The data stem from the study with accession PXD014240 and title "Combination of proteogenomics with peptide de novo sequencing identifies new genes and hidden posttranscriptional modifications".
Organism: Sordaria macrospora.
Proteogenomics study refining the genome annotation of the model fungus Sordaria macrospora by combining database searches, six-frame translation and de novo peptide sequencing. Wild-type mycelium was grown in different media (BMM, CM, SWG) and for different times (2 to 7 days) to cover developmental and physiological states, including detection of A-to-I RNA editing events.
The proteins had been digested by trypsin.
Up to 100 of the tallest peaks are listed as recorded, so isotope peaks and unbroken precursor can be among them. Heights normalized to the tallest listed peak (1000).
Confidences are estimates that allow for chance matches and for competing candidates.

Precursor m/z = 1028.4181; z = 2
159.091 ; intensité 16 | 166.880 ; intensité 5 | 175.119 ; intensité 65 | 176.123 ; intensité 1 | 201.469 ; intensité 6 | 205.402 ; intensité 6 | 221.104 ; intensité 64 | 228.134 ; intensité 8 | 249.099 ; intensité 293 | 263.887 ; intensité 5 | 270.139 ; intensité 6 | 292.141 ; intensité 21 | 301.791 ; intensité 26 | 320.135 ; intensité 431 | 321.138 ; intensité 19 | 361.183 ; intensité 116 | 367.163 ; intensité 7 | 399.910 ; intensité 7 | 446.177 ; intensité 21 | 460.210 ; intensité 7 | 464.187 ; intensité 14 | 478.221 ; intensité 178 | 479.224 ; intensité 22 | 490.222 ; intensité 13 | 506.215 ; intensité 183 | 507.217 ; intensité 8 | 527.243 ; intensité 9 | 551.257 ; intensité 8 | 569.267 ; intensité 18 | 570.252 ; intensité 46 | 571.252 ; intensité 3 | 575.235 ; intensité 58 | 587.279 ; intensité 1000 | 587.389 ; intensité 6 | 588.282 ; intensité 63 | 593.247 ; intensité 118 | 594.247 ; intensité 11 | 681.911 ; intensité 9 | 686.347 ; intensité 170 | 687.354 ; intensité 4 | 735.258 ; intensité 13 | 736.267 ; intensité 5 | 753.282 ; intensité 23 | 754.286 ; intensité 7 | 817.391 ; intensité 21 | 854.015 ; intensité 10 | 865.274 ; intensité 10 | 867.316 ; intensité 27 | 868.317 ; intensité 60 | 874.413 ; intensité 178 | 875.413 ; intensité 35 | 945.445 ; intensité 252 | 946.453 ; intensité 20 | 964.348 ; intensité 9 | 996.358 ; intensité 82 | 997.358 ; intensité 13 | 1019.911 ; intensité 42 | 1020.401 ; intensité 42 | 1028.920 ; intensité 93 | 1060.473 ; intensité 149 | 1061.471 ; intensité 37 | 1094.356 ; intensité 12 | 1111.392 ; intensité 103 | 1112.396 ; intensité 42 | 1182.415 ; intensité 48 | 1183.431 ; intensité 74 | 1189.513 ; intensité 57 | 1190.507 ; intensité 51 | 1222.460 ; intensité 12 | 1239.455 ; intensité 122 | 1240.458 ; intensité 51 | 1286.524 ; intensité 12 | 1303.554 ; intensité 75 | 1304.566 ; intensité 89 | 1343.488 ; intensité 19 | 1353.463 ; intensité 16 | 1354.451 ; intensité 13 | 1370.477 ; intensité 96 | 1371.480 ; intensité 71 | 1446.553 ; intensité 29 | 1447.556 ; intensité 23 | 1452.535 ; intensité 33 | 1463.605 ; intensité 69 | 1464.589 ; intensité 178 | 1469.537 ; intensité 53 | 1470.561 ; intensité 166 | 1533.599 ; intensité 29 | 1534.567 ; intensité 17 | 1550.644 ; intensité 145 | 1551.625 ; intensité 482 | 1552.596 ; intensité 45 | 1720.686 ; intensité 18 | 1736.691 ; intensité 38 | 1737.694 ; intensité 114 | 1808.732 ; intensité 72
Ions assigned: 175.119 y1+, 361.183 y3+, 490.222 y4+, 587.279 y5+, 686.347 y6+, 817.391 y7+, 874.413 y8+, 945.445 y9+, 1060.473 y10+, 1189.513 y11+, 1303.554 y12+, 1463.605 y13+, 1550.644 y14+, 1736.691 y15+, 249.099 b2+, 320.135 b3+, 506.215 b4+, 593.247 b5+, 753.282 b6+, 867.316 b7+, 996.358 b8+, 1111.392 b9+, 1182.415 b10+, 1239.455 b11+, 1370.477 b12+, 1469.537 b13+, 569.267 y5-H2O+, 570.252 y5-NH3+, 1286.524 y12-NH3+, 1446.553 y13-NH3+, 1533.599 y14-NH3+, 575.235 b5-H2O+, 735.258 b6-H2O+, 1094.356 b9-NH3+, 1353.463 b12-NH3+, 1452.535 b13-NH3+, 868.317 b16-NH3++, 221.104 a2+, 292.141 a3+, 478.221 a4+, 1019.911 parent-NH3++, 159.091 immonium W, 176.123 y1+ isotope, 321.138 b3+ isotope, 479.224 a4+ isotope, 507.217 b4+ isotope, 571.252 y5-NH3+ isotope, 588.282 y5+ isotope, 594.247 b5+ isotope, 687.354 y6+ isotope, 736.267 b6-H2O+ isotope, 754.286 b6+ isotope, 875.413 y8+ isotope, 946.453 y9+ isotope, 997.358 b8+ isotope, 1061.471 y10+ isotope, 1112.396 b9+ isotope, 1190.507 y11+ isotope, 1240.458 b11+ isotope, 1304.566 y12+ isotope, 1371.480 b12+ isotope, 1447.556 y13-NH3+ isotope
Hits: {"[Gln->pyro-Glu]-QHAWSC[Carbamidomethyl]NEDAGMVPEGER": "99%"}
PTMs: cyclisation to pyroglutamate on the N-terminus and carbamidomethylation on C6; Formula: C84H122N26O31S2; Share of listed intensity explained: 77%; Bond coverage: 15 of 17; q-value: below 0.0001; Protein: Uncharacterized protein (SMACR_06101, A0A8S8ZST8); Position in protein: 140-157; Stretches of unproven order: Q1-H2, G16-E17